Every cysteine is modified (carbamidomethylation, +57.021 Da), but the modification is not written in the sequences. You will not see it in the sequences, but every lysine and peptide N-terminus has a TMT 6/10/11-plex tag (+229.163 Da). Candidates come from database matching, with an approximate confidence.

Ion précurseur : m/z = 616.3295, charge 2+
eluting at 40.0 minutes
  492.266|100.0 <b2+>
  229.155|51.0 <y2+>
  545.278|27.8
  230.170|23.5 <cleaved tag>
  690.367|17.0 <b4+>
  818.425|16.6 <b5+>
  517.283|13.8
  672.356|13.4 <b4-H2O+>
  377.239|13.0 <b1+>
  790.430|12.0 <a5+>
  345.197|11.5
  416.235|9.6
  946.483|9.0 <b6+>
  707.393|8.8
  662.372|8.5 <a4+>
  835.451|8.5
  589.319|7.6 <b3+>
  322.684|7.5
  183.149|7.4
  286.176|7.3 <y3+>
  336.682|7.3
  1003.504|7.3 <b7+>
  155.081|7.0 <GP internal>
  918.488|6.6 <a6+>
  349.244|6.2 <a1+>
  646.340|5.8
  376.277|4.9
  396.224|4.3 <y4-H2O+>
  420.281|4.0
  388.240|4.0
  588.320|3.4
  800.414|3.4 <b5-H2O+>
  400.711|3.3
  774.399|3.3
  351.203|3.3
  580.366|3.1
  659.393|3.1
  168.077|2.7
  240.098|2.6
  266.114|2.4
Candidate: FDPTQQGPI
Estimated probability: 99%
Modified residues: only the fixed ones
Calculated mass: 1230.6447 Da
Precursor error: -0.2 ppm
Explained intensity: 68%
Neutral mass: 1230.644 Da
Stretches of unproven order: P8-I9

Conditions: Sample source (organism): Rattus norvegicus. Conditions of this sample: material: whole brain. The digest was prepared with trypsin. Run on Orbitrap Fusion, fragmented with HCD.